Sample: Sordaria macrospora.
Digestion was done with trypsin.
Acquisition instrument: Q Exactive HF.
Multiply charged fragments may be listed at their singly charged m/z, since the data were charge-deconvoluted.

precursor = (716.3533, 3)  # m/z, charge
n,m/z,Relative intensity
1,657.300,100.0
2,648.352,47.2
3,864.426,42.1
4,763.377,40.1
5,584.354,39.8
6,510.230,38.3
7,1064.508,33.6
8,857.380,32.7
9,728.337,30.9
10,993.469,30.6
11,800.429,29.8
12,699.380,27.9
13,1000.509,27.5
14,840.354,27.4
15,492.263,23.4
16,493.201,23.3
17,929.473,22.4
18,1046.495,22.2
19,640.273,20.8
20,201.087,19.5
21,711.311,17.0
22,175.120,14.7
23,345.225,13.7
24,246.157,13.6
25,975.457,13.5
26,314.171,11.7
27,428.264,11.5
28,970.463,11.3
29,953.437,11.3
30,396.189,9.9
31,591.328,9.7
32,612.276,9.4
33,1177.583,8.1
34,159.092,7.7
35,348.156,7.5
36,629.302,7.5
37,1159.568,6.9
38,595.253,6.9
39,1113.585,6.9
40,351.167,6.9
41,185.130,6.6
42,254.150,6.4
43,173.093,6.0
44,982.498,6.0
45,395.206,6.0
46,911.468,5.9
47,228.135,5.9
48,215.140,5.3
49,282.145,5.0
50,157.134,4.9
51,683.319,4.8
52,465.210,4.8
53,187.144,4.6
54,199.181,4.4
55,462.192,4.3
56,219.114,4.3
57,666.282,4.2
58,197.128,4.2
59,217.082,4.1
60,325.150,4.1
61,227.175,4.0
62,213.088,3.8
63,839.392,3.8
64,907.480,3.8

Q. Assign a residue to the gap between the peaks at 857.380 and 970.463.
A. The gap is 113.083, which matches leucine or isoleucine (L/I), residue mass 113.084.

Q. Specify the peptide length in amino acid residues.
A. 20 amino acid residues.

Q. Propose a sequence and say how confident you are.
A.
* (pyro)-QGLNNFAEILAETDGVM(ox)VAR - firm, 99%

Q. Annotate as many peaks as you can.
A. internal LA-CO = 157.134, internal AE-CO = 173.093, y1 = 175.120, internal LA = 185.130, internal IL-CO = 199.181, internal AE = 201.087, internal TD = 217.082, internal FA = 219.114, internal IL = 227.175, internal LN = 228.135, y2 = 246.157, a3 = 254.150, b3 = 282.145, internal AEI = 314.171, y3 = 345.225, internal FAE = 348.156, b4 = 396.189, y4-CH4SO = 428.264, y4 = 492.263, b5-NH3 = 493.201, b5 = 510.230, y6-CH4SO = 584.354, y5 = 591.328, a6 = 629.302, b6-NH3 = 640.273, y6 = 648.352, b6 = 657.300, y7-CH4SO = 699.380, b7-NH3 = 711.311, b7 = 728.337, y7 = 763.377, y8-CH4SO = 800.429, b8-NH3 = 840.354, b8 = 857.380, y8 = 864.426, y9-CH4SO = 929.473, b9-NH3 = 953.437, b9 = 970.463, y9-H2O = 975.457, y9 = 993.469, y10-CH4SO = 1000.509, y10-H2O = 1046.495, y10 = 1064.508, y11-CH4SO = 1113.585, y11 = 1177.583